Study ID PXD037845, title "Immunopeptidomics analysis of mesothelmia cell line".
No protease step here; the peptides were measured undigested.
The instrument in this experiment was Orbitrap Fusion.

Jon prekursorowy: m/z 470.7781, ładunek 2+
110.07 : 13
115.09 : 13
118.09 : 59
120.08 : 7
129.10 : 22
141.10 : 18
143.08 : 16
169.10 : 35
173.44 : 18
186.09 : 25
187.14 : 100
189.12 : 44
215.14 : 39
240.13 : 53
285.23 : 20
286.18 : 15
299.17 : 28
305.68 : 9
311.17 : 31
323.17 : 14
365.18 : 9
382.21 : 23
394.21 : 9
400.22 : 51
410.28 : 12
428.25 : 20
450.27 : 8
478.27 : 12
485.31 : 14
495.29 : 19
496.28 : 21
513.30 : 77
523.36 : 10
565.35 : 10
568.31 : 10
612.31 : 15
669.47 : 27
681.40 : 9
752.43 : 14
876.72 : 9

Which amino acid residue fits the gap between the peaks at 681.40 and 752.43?
Taking the difference yields 71.03, in agreement with alanine (A), residue mass 71.04.

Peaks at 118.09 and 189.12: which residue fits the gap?
The two peaks differ by 71.03; this matches alanine (A), residue mass 71.04.

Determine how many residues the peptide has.
10 residues in total.

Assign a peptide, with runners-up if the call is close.
TIANIPAAAV
Posterior probability: 99%

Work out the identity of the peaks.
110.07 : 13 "?"
115.09 : 13 "int(AA-CO)"
118.09 : 59 "y1"
120.08 : 7 "?"
129.10 : 22 "?"
141.10 : 18 "int(PA-CO)"
143.08 : 16 "int(AA)"
169.10 : 35 "int(PA)"
173.44 : 18 "?"
186.09 : 25 "int(AN)"
187.14 : 100 "a2"
189.12 : 44 "y2"
215.14 : 39 "b2"
240.13 : 53 "int(PAA)"
285.23 : 20 "?"
286.18 : 15 "b3"
299.17 : 28 "int(IAN)"
305.68 : 9 "?"
311.17 : 31 "int(PAAA)"
323.17 : 14 "?"
365.18 : 9 "?"
382.21 : 23 "b4-H2O"
394.21 : 9 "?"
400.22 : 51 "b4"
410.28 : 12 "?"
428.25 : 20 "y5"
450.27 : 8 "?"
478.27 : 12 "?"
485.31 : 14 "a5"
495.29 : 19 "b5-H2O"
496.28 : 21 "b5-NH3"
513.30 : 77 "b5"
523.36 : 10 "?"
565.35 : 10 "?"
568.31 : 10 "?"
612.31 : 15 "?"
669.47 : 27 "?"
681.40 : 9 "b7"
752.43 : 14 "b8"
876.72 : 9 "?"

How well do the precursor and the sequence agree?
The deviation from the calculated m/z of 470.7767 is +2.9 ppm.

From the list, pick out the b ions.
b2, b3, b4, b5, b7 and b8.

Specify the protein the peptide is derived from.
Protein phosphatase EYA3 (EYA3, Q99504), residues 180 to 189.

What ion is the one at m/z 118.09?
You are looking at y1 at m/z 118.09, which corresponds to the last residue (V), charge 1+.